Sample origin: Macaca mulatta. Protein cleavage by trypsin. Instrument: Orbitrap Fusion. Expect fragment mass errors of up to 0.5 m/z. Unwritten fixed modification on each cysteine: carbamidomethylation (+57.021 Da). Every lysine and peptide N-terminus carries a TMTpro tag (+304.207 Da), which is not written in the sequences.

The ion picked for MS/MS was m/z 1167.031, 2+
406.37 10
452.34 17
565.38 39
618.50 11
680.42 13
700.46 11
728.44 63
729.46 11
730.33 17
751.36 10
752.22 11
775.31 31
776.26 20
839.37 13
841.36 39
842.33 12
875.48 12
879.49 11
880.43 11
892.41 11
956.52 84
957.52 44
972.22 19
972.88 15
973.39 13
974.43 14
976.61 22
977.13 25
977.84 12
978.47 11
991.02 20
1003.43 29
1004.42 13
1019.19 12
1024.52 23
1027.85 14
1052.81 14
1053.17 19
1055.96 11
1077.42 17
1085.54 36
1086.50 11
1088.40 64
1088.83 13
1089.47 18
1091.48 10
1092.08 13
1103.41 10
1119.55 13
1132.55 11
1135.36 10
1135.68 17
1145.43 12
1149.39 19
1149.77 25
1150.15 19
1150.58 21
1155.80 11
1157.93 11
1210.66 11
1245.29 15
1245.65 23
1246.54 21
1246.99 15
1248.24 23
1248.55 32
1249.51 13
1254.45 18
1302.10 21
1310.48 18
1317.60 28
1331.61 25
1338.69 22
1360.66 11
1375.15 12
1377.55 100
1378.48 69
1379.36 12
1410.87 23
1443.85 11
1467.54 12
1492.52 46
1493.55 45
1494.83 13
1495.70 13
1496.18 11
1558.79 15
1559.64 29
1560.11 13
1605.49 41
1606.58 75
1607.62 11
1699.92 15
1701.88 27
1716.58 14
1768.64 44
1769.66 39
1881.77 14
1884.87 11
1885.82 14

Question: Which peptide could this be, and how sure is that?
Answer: FIYIDECPSEYYNCR
Probability: 0.99

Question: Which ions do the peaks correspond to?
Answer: y5 = 775.31, y8 = 1088.40, y9 = 1248.55, y10 = 1377.55, y11 = 1492.52, y12 = 1605.49, y13 = 1768.64, y14 = 1881.77, b1 = 452.34, b2 = 565.38, b3 = 728.44, b4 = 841.36, b5 = 956.52, b6 = 1085.54, b7 = 1245.65, b10 = 1558.79, b12 = 1884.87, a3 = 700.46, precursor-H2O^2+ = 1157.93, b3 iso1 = 729.46, y5 iso1 = 776.26, b4 iso1 = 842.33, b5 iso1 = 957.52, b6 iso1 = 1086.50, b7 iso1 = 1246.54, y9 iso1 = 1249.51, y10 iso1 = 1378.48, y11 iso1 = 1493.55, y13 iso1 = 1769.66, b12 iso1 = 1885.82

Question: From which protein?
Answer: Beta-defensin (EGK_18674, G7N0G8), residues 23 to 37; the same sequence is also encoded elsewhere (other genes: 1).